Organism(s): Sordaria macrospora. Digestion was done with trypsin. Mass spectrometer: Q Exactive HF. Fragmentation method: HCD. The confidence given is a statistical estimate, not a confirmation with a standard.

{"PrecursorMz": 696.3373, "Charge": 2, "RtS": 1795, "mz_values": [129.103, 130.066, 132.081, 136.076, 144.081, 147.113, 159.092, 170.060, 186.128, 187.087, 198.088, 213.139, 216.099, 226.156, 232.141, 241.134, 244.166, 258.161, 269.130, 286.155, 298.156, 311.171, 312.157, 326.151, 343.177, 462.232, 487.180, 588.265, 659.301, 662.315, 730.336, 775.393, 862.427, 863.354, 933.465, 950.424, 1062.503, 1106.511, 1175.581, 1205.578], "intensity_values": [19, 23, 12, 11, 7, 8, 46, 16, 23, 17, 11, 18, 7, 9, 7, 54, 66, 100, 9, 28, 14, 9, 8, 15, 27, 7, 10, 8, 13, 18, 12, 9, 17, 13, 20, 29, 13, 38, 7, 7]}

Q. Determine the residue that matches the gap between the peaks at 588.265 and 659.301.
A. The gap equals 71.036 and corresponds to alanine (A), which has a residue mass of 71.037.

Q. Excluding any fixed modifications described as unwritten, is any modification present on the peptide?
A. Negative.

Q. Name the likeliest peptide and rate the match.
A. WVGVGYAANDDPK (0.99)

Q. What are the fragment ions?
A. {"129.103": "y(1)-H2O", "136.076": "Imm-Y", "147.113": "y(1)", "159.092": "Imm-W", "226.156": "y(2)-H2O", "244.166": "y(2)", "258.161": "a(2)", "286.155": "b(2)", "343.177": "b(3)", "588.265": "y(5)", "659.301": "y(6)", "730.336": "y(7)", "950.424": "y(9)", "1106.511": "y(11)", "1205.578": "y(12)"}

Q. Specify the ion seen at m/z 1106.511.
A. m/z 1106.511 is due to y(11), that is, the last 11 residues (GVGYAANDDPK), charge 1+.

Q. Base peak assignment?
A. m/z 258.161 represents a(2), namely the first 2 residues (WV), charge 1+, minus CO.

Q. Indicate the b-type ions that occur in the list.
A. b2 and b3.

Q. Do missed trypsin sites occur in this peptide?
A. It has none.